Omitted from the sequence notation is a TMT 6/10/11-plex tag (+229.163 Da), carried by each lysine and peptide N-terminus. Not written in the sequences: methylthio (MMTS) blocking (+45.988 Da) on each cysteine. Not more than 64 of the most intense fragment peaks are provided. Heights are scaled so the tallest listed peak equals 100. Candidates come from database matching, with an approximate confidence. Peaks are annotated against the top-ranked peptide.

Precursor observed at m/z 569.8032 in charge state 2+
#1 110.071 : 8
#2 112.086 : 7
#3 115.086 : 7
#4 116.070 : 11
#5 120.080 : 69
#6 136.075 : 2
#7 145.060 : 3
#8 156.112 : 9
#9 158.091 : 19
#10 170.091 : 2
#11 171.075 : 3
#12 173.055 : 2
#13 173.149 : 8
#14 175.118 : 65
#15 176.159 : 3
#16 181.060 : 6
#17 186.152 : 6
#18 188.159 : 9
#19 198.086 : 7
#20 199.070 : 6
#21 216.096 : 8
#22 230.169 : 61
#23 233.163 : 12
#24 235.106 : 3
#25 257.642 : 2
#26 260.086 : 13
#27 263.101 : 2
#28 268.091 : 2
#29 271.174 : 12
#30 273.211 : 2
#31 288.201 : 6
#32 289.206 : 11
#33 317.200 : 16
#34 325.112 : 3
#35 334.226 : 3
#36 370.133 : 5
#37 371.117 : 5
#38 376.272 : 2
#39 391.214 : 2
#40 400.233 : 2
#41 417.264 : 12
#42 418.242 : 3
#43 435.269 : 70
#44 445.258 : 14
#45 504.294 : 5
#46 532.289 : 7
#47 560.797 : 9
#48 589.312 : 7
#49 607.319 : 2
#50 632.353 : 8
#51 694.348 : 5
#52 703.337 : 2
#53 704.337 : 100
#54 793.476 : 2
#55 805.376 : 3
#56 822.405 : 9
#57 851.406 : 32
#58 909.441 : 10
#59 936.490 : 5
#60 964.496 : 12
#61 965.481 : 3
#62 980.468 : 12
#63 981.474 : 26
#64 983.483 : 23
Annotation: {"y1": 175.12, "y2": 288.20, "y3": 435.27, "y5": 607.32, "y6": 694.35, "y7": 822.41, "b1": 317.20, "b2": 445.26, "b3": 532.29, "b4": 589.31, "b5": 704.34, "b6": 851.41, "b7": 964.50, "y1-NH3": 158.09, "y2-NH3": 271.17, "y3-NH3": 418.24, "y7-NH3": 805.38, "a1": 289.21, "a2": 417.26, "a3": 504.29, "a7": 936.49, "p-H2O(2+)": 560.80, "internal SG": 145.06, "internal GD": 173.06, "internal QS-H2O": 198.09, "internal QS": 216.10, "internal DF-CO": 235.11, "internal SGD": 260.09, "internal DF": 263.10, "Imm-R-NH3": 112.09, "Imm-F": 120.08, "cleaved tag": 230.17}
Peptide: SQSGDFLR 0.99
Molecular formula: C46[13C]4H80N13[15N]O16 | Share of listed intensity explained: 74% | Precursor neutral mass: 1137.592 Da

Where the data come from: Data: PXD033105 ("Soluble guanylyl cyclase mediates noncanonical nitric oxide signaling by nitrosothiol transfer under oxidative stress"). The study covers Mus musculus and Rattus norvegicus. Peptides were generated by digestion with trypsin. MS used: Q Exactive HF.